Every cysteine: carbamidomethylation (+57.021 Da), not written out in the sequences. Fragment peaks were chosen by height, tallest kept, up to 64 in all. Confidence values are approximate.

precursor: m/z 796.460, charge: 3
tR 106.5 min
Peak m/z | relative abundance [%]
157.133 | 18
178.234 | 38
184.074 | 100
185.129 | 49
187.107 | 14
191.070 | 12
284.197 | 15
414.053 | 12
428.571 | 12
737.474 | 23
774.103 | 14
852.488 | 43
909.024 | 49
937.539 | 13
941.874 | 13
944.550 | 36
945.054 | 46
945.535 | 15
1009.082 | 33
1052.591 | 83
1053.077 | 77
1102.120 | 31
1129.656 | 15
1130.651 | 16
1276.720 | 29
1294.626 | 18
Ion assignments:
- 945.535: y8
- 1129.656: y10 +AL
- 1276.720: y11 +F
- 852.488: y15^2+
- 909.024: y16^2+ +L
- 944.550: y17^2+ +A
- 1052.591: y19^2+ +SE
- 1102.120: y20^2+ +V
- 185.129: b2 +LA
- 284.197: b3 +V
- 157.133: a2
- 187.107: VS internal
- 945.054: y17^2+ isotope
- 1130.651: y10 isotope
Candidate: LAVSEALTNLVFALVTDLRDVK 90%
PTMs: none; Molecular formula: C108H183N27O33; Calculated mass: 2386.3472 Da; Bonds covered: 8 of 21; From protein: Phosphoribosylformylglycinamidine synthase (Pfas, Q5SUR0)

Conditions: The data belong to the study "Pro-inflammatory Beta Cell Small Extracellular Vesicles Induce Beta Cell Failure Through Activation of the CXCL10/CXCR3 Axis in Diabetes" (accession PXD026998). Sample organism: Mus musculus. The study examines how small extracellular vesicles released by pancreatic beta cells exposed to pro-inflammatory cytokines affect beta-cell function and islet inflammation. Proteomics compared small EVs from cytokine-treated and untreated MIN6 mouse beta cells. Conditions of this sample: strain: MIN6; material: small extracellular vesicles from beta cells; treatment: pro-inflammatory cytokines. Peptides were produced with trypsin as the protease. The fragmentation method was HCD, and the measurements were made on Orbitrap Fusion Lumos.